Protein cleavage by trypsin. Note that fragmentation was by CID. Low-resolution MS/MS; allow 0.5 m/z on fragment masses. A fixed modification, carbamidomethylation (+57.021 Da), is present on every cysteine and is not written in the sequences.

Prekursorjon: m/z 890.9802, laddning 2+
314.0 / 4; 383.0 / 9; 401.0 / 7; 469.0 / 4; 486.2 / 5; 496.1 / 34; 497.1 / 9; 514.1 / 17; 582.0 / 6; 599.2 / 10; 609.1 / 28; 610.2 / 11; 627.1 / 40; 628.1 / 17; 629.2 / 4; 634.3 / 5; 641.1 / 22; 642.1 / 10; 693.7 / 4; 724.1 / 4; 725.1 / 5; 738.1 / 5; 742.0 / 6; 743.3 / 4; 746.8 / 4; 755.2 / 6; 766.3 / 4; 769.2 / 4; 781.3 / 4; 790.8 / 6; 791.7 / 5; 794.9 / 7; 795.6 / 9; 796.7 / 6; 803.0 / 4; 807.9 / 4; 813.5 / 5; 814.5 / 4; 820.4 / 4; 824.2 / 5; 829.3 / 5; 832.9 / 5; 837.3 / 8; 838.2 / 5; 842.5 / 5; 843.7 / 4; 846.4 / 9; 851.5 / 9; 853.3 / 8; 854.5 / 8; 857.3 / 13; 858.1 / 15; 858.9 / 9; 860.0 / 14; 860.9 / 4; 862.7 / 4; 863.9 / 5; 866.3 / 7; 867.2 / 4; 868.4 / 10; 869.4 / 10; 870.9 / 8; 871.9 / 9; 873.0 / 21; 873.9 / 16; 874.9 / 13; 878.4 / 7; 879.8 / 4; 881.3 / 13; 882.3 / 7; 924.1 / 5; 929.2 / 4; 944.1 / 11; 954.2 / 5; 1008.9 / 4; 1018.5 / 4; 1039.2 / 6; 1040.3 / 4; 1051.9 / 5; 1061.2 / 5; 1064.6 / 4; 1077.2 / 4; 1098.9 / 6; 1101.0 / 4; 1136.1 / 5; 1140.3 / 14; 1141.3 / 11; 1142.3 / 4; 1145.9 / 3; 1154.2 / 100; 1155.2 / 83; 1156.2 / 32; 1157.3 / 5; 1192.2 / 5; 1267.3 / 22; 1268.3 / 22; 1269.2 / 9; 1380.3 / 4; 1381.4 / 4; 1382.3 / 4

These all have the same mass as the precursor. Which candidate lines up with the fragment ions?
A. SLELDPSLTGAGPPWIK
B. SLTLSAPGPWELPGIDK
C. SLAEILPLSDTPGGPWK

The answer is SLAEILPLSDTPGGPWK, option C.

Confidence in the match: near certain
Identified fragments:
383.0 b4-H2O
401.0 b4
469.0 y4-H2O
486.2 a5
496.1 b5-H2O
497.1 b5-H2O 13C
514.1 b5
599.2 a6
609.1 b6-H2O
610.2 b6-H2O 13C
627.1 b6
628.1 b6 13C
641.1 y6
642.1 y6 13C
725.1 y7-NH3
742.0 y7
837.3 b8
838.2 b8 13C
857.3 y8
944.1 y9
1140.3 b11
1141.3 b11 13C
1154.2 y11
1155.2 y11 13C
1267.3 y12
1268.3 y12 13C